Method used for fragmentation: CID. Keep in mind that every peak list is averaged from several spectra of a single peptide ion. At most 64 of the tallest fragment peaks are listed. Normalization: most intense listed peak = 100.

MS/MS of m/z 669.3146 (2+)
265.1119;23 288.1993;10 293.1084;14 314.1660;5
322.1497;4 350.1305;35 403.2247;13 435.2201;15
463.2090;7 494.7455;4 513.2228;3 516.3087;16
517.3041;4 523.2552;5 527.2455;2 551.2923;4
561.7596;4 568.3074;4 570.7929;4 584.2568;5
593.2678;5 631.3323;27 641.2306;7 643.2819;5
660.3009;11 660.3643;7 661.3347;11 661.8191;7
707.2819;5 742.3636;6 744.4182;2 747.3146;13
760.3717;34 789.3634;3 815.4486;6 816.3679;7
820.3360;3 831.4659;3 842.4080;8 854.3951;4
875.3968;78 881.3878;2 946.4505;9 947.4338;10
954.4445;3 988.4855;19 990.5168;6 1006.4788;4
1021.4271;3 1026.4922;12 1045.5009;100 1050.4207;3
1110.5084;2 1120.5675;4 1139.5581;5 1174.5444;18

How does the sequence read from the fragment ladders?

Given a precursor m/z of 669.3146 and a charge of 2+, the neutral mass equals 1336.615 Da.

y ions read from the C-terminal end; the starting point is water plus a proton (19.018):
y2 288.1993: +269.1815 = perhaps L/I + R (order unknown)
y3 403.2247: +115.0254 = D
y4 516.3087: +113.0840 = L/I
y5 631.3323: +115.0236 = D
y6 760.3717: +129.0394 = E
y7 875.3968: +115.0251 = D
y8 988.4855: +113.0887 = L/I
y9 1045.5009: +57.0154 = G
y10 1174.5444: +129.0435 = E
From: last y ion; to: whole peptide (MH+); difference: 163.08 = Y

The b series goes from the N-terminus, and its starting value is a proton (1.007):
b2 293.1084: +292.1011 = perhaps E + Y (order unknown)
b3 350.1305: +57.0221 = G
b4 463.2090: +113.0785 = L/I
b6 707.2819: +244.0729 = perhaps D + E, or M(+15.99) + P (order unknown)
b ion 1050.4207: +343.1388 = an unresolved gap
Final b -> MH+ less water: 269.19 = perhaps L/I + R (order unknown)

Result: YEGLDEDLD[269.1815 Da], incomplete where a mass is shown. Any L could be I.

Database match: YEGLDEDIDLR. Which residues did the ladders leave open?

269.1815: LR, 269.185 by calculation
The whole peptide comes to 1336.615 Da, against 1336.615 measured.

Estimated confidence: 99%
Peak annotations: a2 at 265.1119, y2 at 288.1993, b2 at 293.1084, b3 at 350.1305, y3 at 403.2247, a4 at 435.2201, b4 at 463.2090, y8++ at 494.7455, y4 at 516.3087, y4 iso1 at 517.3041, y9++ at 523.2552, y5 at 631.3323, parent-H2O++ at 660.3009, b6 at 707.2819, y6-H2O at 742.3636, y6 at 760.3717, y7 at 875.3968, y8 at 988.4855, y9 at 1045.5009, b9 at 1050.4207, y10 at 1174.5444